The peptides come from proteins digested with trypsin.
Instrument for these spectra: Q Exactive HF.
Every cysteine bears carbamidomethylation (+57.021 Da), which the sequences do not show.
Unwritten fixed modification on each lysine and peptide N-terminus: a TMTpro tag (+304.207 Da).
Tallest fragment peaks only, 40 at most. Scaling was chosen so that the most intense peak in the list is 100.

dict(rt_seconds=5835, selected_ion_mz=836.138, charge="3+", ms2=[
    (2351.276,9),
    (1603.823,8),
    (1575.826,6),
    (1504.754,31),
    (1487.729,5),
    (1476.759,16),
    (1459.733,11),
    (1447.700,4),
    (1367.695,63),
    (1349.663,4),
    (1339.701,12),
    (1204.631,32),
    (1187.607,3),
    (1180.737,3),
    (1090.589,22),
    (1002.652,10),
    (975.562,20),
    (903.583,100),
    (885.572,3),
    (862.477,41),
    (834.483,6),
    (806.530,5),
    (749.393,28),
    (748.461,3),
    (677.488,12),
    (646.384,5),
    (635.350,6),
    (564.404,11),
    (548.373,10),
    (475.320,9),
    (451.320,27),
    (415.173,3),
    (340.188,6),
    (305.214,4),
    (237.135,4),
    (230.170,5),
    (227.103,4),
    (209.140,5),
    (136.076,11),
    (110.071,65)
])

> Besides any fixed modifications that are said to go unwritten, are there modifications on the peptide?
No.

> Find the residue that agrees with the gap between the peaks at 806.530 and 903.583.
They sit 97.053 apart, and that matches proline (P) (residue mass 97.053).

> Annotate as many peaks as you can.
y1 +K at 451.320, y2 +I at 564.404, y3 +L at 677.488, y4 +E at 806.530, y5 +P at 903.583, y6 +V at 1002.652, b2 +GI at 475.320, b3 +C at 635.350, b4 +N at 749.393, b5 +L at 862.477, b6 +L at 975.562, b7 +D at 1090.589, b8 +N at 1204.631, b9 +Y at 1367.695, b10 +H at 1504.754, b11 +V at 1603.823, y5-H2O at 885.572, b8-NH3 at 1187.607, b10-NH3 at 1487.729, a5 at 834.483, a9 at 1339.701, a10 at 1476.759, a11 at 1575.826, int. HV-CO at 209.140, int. PE at 227.103, int. HV at 237.135, int. PEL at 340.188, int. NYH at 415.173, imm(H) at 110.071, imm(Y) at 136.076, cleaved tag at 305.214

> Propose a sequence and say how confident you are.
  GICNLLDNYHVPELIK, 99%

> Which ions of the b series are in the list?
b2, b3, b4, b5, b6, b7, b8, b9, b10 and b11.

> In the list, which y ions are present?
y1, y2, y3, y4, y5 and y6.

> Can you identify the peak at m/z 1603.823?
m/z: 1603.823 | Ion: b11 | Description: the first 11 residues (GICNLLDNYHV), charge 1+